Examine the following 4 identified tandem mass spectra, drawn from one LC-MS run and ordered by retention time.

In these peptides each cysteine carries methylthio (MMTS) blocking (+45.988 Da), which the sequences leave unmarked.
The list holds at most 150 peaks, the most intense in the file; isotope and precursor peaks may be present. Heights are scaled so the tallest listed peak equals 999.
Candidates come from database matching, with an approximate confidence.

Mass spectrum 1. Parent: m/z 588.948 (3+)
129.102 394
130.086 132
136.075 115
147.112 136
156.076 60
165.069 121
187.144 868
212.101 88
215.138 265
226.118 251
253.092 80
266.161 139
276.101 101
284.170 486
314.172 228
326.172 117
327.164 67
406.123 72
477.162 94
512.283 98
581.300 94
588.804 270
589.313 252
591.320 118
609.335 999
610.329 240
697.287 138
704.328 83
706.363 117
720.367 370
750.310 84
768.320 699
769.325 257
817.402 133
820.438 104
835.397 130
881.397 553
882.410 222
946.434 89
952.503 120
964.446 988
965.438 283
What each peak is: 147.112 = y1 +K; 284.170 = y2 +H; 512.283 = y4 +LD; 609.335 = y5 +P; 697.287 = b5; 768.320 = b6 +A; 881.397 = b7 +I; 129.102 = y1-H2O; 130.086 = y1-NH3; 266.161 = y2-H2O; 591.320 = y5-H2O; 720.367 = y6-NH3; 750.310 = b6-H2O; 817.402 = b7-CH4SO; 964.446 = b8-CH4SO; 226.118 = internal QP; 253.092 = internal DH; 276.101 = internal M[+15.9949]Q; 314.172 = internal EAI; 326.172 = internal PLD; 406.123 = internal M[+15.9949]EE; 477.162 = internal M[+15.9949]EEA; 136.075 = immonium Y; 769.325 = b6 iso1
Sequence: KYM[+15.9949]EEAIM[+15.9949]QPLDHK
Conf.: 99%
Close rivals: none in contention
Elemental formula: C76H121N19O25S2
Calculated monoisotopic mass: 1763.8222 Da
Protein: 6-pyruvoyl tetrahydrobiopterin synthase (PTS, Q03393)
Position in protein: 78-91
Neutral mass: 1763.822 Da

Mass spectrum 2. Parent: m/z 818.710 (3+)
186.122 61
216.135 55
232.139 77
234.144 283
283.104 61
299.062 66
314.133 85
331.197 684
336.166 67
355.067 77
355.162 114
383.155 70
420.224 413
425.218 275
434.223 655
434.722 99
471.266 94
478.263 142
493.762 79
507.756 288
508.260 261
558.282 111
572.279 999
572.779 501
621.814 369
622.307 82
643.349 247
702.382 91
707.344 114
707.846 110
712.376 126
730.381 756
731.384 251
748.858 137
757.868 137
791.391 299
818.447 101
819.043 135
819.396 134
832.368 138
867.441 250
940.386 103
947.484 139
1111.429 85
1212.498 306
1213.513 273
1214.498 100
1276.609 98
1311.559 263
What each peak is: 234.144 = y2 +SK; 331.197 = y3 +P; 478.263 = y4 +F; 791.391 = y7 +PSE; 940.386 = y8 +C; 1212.498 = y11 +GNT; 1311.559 = y12 +V; 471.266 = b5; 643.349 = b7 +AT; 730.381 = b8 +S; 867.441 = b9 +H; 434.223 = b9 2+; 507.756 = b10 2+ +F; 572.279 = b11 2+ +E; 621.814 = b12 2+ +V; 707.344 = b14 2+ +GN; 757.868 = b15 2+ +T; 832.368 = b16 2+ +C; 216.135 = y2-H2O; 712.376 = b8-H2O; 425.218 = b9-H2O 2+; 748.858 = b15-H2O 2+; 702.382 = a8; 314.133 = internal PSE; 434.722 = b9 2+ iso1; 508.260 = b10 2+ iso1; 572.779 = b11 2+ iso1; 707.846 = b14 2+ iso1; 731.384 = b8 iso1
Sequence: RGSAVATSHFEVGNTCPSEFPSK
Conf.: 99%
Close rivals: none in contention
Elemental formula: C104H160N30O35S2
Calculated monoisotopic mass: 2453.1104 Da
Protein: PHD finger protein 3 (PHF3, Q92576)
Position in protein: 1756-1778
Neutral mass: 2453.108 Da

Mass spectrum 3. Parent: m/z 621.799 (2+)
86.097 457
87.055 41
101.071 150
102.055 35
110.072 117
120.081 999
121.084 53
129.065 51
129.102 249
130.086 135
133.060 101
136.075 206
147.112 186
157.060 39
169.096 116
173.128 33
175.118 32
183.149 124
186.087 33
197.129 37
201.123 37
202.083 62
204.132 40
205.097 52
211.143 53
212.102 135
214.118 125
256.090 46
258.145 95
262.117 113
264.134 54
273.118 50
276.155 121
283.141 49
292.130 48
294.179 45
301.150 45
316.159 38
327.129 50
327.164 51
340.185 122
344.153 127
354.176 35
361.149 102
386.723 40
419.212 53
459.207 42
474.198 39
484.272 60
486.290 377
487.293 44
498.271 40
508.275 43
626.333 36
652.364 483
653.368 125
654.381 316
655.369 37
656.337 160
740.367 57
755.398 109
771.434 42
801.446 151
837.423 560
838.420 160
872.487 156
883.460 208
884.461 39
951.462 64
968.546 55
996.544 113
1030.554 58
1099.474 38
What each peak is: 147.112 = y1 +K; 294.179 = y2 +F; 498.271 = y4 +GF; 626.333 = y5 +Q; 740.367 = y6 +N; 837.423 = y7 +P; 419.212 = y7 2+; 951.462 = y8 +N; 292.130 = b3 +SGF; 129.102 = y1-H2O; 130.086 = y1-NH3; 264.134 = a3; 87.055 = immonium N; 101.071 = immonium Q; 120.081 = immonium F; 121.084 = immonium F iso1; 838.420 = y7 iso1
Sequence: SGFNPNQGFFK
Conf.: 99%
Close rivals: none in contention
Elemental formula: C58H79N15O16
Calculated monoisotopic mass: 1241.5829 Da
Protein: Ubiquitin-protein ligase E3C (UBE3C, Q15386)
Position in protein: 783-793
Neutral mass: 1241.583 Da

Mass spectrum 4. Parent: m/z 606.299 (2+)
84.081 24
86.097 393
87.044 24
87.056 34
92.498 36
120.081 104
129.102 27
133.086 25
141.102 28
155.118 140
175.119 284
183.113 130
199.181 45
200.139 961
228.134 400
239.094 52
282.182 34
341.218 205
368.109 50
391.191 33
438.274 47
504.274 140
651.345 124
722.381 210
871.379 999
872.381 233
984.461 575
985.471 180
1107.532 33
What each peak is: 175.119 = y1 +R; 391.191 = y3 +TD; 504.274 = y4 +L; 651.345 = y5 +F; 722.381 = y6 +A; 871.379 = y7 +C; 984.461 = y8 +I; 228.134 = b2 +NL; 341.218 = b3 +I; 87.056 = a1; 200.139 = a2; 368.109 = internal CAF; 86.097 = immonium L/I; 120.081 = immonium F; 872.381 = y7 iso1; 985.471 = y8 iso1
Sequence: NLICAFLTDR
Conf.: 99%
Close rivals: none in contention
Elemental formula: C52H86N14O15S2
Calculated monoisotopic mass: 1210.5839 Da
Neutral mass: 1210.583 Da

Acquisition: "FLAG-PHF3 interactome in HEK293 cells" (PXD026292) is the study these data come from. The analysed material came from Homo sapiens. The study identifies PHF3 as a reader of the phosphorylated RNA polymerase II C-terminal domain and a regulator of transcription and mRNA stability. This dataset maps the PHF3 interactome: FLAG-tagged PHF3 was transiently expressed in HEK293T cells and immunoprecipitated with anti-FLAG beads, with empty-vector immunoprecipitations as controls, across several independent experiments. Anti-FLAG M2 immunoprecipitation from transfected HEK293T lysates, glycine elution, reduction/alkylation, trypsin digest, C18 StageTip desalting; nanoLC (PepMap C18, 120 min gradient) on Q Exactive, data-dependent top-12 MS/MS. The sample: strain: HEK293T; material: cells (anti-FLAG immunoprecipitate); time: 48 h after transfection; extract: glycine eluate, trypsin digest. The protease used was trypsin. Instrument used: Q Exactive. Fragmentation used: HCD.